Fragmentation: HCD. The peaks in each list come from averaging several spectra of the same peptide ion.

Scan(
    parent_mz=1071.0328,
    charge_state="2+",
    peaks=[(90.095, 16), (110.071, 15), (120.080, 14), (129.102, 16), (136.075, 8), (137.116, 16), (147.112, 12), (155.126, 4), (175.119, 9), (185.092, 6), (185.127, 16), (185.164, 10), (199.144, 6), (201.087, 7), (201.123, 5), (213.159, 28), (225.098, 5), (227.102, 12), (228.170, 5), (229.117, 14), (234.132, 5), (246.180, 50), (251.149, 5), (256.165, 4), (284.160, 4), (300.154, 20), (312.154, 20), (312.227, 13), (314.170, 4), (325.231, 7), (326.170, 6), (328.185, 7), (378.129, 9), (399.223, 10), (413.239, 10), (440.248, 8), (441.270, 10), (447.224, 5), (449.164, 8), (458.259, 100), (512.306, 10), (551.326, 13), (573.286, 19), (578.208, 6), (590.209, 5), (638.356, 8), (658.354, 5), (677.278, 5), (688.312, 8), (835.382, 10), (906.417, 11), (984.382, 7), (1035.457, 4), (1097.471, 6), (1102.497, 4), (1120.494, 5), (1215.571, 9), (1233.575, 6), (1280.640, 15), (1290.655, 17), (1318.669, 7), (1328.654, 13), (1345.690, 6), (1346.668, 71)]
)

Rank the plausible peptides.
M[Oxidation]IGPDHKIVVEAFDDPDVK (98%)

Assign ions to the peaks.
* 110.071 = immonium H
* 120.080 = immonium F
* 129.102 = y1-18
* 147.112 = y1
* 185.164 = internal-IV-28
* 199.144 = internal-VV
* 201.087 = internal-EA
* 201.123 = internal-VE-28
* 213.159 = internal-IV
* 228.170 = y2-18
* 229.117 = internal-VE
* 246.180 = y2
* 300.154 = internal-VEA
* 312.154 = internal-PDV
* 312.227 = internal-IVV
* 328.185 = internal-VVE
* 378.129 = internal-FDD
* 399.223 = internal-VVEA
* 440.248 = y4-18
* 441.270 = internal-IVVE
* 447.224 = internal-VEAF
* 449.164 = internal-AFDD
* 458.259 = y4
* 573.286 = y5
* 688.312 = y6
* 835.382 = y7
* 906.417 = y8
* 1035.457 = y9
* 1346.668 = y12

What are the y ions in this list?
y1, y2, y4, y5, y6, y7, y8, y9 and y12.

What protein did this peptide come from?
Protein CreA (creA, P0AE91), residues 33 to 51.